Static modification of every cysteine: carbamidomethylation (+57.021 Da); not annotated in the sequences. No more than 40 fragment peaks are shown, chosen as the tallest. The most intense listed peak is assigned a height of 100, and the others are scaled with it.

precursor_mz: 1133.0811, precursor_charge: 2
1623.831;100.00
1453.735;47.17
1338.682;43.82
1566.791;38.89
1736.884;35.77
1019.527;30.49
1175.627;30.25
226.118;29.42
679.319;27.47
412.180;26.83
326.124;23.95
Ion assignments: [(679.319, "y_7"), (1019.527, "y_10 +QVL"), (1175.627, "y_12 +GV"), (1338.682, "y_13 +Y"), (1453.735, "y_14 +D"), (1566.791, "y_15 +L"), (1623.831, "y_16 +G"), (1736.884, "y_17 +L"), (226.118, "b_3-H2O")]
Candidates, best first:
  ATAVDALGLDYGVQVLSDATASK - 90%
PTMs: none; Theoretical neutral mass: 2264.1536 Da; Precursor mass error: -2.6 ppm; Explained intensity: 88%; Backbone bonds with an ion: 8 of 22; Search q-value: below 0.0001; Observed mass: 2264.148 Da; Order not shown by the fragments: A1-A6, G12-V13, Q14-L16, S17-K23

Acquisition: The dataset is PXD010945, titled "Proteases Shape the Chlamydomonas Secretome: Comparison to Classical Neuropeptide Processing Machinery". Biological source: Chlamydomonas reinhardtii. Sample conditions: material: soluble secretome of mating gametes; extract: SDS-PAGE gel slice, tryptic digest. The sample was digested using trypsin. Note that the instrument was Orbitrap Fusion.